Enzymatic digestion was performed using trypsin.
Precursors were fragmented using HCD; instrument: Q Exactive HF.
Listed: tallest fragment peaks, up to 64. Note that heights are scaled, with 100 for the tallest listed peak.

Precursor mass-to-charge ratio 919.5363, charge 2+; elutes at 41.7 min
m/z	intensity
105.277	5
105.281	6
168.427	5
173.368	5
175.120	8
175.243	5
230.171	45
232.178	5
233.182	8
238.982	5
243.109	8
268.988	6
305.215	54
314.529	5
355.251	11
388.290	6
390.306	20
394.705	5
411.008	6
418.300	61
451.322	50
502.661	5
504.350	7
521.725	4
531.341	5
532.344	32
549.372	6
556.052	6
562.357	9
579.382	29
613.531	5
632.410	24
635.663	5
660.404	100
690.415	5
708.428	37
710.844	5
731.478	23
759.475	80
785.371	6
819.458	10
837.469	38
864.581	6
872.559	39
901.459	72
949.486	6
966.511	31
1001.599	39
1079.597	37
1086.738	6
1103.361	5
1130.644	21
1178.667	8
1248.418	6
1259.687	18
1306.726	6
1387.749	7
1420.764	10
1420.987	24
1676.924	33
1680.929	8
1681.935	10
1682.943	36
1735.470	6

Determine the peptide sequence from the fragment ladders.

Neutral mass 1837.058 Da (precursor m/z 919.5363, 2+).

y series | from C-terminus | start H2O + H+ (19.018):
y1 451.322: +432.304 = K(+304.21)
y2 579.382: +128.060 = Q
y3 708.428: +129.046 = E
y4 837.469: +129.041 = E
y5 966.511: +129.042 = E
y6 1079.597: +113.086 = L/I
y7 1178.667: +99.070 = V
y8 1306.726: +128.059 = Q
y9 1420.764: +114.038 = N
Last y ion to whole peptide (MH+): 417.30 = L/I with the terminal +304.21

b ladder (N-terminus first), start = proton (1.007):
b1 418.300: +417.293 = L/I with the terminal +304.21
b2 532.344: +114.044 = N
b3 660.404: +128.060 = Q
b4 759.475: +99.071 = V
b5 872.559: +113.084 = L/I
b6 1001.599: +129.040 = E
b7 1130.644: +129.045 = E
b8 1259.687: +129.043 = E
b9 1387.749: +128.062 = Q
The gap from the last b ion to the whole peptide (MH+, less water) is 432.31, which corresponds to K(+304.21)

The match is (tmtpro)-LNQVLEEEQK(tmtpro) (calculated mass 1837.044 Da). The steps do not tell L from I, so the letters chosen there are not shown by the ladders.

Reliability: 99%
Interpreted peaks: [(660.404, "b3"), (759.475, "b4"), (418.300, "b1"), (305.215, "tag ion"), (451.322, "y1"), (1001.599, "b6"), (872.559, "b5"), (837.469, "y4"), (708.428, "y3"), (1079.597, "y6"), (532.344, "b2"), (966.511, "y5"), (579.382, "y2"), (632.410, "a3"), (731.478, "a4"), (1130.644, "b7"), (390.306, "a1"), (1259.687, "b8"), (1420.764, "y9"), (819.458, "y4-H2O"), (562.357, "y2-NH3"), (1178.667, "y7"), (243.109, "int. NQ"), (504.350, "a2"), (1387.749, "b9"), (949.486, "y5-NH3"), (1306.726, "y8"), (690.415, "y3-H2O")]